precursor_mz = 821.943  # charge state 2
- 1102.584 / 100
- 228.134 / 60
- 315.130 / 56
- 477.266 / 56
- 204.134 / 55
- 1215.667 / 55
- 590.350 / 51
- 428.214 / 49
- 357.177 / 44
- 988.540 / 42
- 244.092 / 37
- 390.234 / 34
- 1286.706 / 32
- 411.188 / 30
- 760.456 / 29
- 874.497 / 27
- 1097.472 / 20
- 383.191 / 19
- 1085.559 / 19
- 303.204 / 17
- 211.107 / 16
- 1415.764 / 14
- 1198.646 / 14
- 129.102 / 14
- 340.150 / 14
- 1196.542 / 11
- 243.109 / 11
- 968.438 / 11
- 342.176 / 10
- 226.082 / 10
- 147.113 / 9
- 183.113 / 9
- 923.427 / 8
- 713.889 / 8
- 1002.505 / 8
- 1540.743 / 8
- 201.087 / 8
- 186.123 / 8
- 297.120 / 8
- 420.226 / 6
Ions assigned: 147.11 = y1 +K, 204.13 = y2 +G, 303.20 = y3 +V, 390.23 = y4 +S, 477.27 = y5 +S, 590.35 = y6 +L, 760.46 = y8 +GI, 874.50 = y9 +N, 988.54 = y10 +N, 1102.58 = y11 +N, 1215.67 = y12 +L, 1286.71 = y13 +A, 228.13 = b2 +IN, 357.18 = b3 +E, 428.21 = b4 +A, 129.10 = y1-H2O, 186.12 = y2-H2O, 1085.56 = y11-NH3, 1198.65 = y12-NH3, 211.11 = b2-NH3, 340.15 = b3-NH3, 411.19 = b4-NH3, 923.43 = b9-NH3, 201.09 = internal EA, 226.08 = internal NE-H2O, 244.09 = internal NE, 297.12 = internal NEA-H2O, 315.13 = internal NEA, 342.18 = internal LNN
Leading candidate: INEALNNNGILSSVGK
Confidence: 99%
PTMs: none
Calculated mass: 1641.8686 Da
Matched intensity: 88%
Observed mass: 1641.871 Da

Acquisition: The origin of the sample is Homo sapiens. Fragmentation = HCD.